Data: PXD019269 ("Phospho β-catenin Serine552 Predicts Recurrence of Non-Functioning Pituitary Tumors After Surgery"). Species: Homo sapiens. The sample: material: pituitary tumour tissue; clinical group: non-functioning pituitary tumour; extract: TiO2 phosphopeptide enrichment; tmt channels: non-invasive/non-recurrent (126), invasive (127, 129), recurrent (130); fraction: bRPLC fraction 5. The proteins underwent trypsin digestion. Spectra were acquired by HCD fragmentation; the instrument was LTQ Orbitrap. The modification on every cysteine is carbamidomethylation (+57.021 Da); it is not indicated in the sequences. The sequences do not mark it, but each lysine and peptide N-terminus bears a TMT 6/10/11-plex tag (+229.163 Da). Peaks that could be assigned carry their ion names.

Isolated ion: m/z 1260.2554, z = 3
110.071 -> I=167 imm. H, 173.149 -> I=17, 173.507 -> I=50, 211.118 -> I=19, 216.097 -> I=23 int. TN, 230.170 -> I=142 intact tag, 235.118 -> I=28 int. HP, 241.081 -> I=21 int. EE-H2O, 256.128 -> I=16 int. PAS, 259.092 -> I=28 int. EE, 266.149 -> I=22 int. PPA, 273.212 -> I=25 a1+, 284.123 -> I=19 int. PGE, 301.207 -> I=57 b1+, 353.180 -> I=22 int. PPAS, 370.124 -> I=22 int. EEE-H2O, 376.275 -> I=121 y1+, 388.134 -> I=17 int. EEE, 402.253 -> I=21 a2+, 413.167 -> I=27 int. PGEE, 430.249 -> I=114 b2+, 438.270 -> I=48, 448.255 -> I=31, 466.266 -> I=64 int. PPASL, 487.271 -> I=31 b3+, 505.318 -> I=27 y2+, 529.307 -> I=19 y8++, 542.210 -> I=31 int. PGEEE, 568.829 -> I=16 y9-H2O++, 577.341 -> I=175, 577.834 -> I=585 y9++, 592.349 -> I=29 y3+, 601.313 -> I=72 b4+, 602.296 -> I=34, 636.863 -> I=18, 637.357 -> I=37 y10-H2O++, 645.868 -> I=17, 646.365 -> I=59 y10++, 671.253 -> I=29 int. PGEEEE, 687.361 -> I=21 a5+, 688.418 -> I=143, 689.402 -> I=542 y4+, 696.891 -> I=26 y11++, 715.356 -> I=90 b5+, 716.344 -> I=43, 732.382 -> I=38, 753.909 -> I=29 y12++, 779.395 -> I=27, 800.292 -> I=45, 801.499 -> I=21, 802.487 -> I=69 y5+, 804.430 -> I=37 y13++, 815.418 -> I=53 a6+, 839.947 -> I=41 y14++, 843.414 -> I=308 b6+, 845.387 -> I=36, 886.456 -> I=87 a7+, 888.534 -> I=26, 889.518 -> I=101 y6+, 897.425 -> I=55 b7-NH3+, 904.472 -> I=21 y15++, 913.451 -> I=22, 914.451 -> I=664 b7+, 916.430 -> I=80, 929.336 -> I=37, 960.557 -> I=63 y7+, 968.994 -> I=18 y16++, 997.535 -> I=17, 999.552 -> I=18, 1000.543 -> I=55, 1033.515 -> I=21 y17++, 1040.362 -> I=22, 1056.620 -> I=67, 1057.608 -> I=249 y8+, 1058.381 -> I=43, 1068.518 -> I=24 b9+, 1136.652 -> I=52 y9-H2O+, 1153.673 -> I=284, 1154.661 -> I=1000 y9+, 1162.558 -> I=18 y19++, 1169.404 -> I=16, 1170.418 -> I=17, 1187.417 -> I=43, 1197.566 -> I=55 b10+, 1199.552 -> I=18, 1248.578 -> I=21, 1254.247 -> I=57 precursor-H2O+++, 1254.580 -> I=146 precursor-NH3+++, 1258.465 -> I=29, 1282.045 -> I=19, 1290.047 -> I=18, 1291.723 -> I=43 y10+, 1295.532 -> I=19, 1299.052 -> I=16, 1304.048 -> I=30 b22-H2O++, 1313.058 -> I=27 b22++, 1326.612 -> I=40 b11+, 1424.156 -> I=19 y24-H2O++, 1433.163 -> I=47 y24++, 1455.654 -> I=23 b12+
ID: AEGNNQAPGEEEEEEEEATNTHPPASLPSQ[Deamidated]K (prob. 0.99)
Mods: deamidation on Q30 | Mass error: -1.4 ppm | Backbone bonds with an ion: 28 of 30 | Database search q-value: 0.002 | Taxon: Homo sapiens | Measured neutral mass: 3777.744 Da | Stretches of unproven order: P8-G9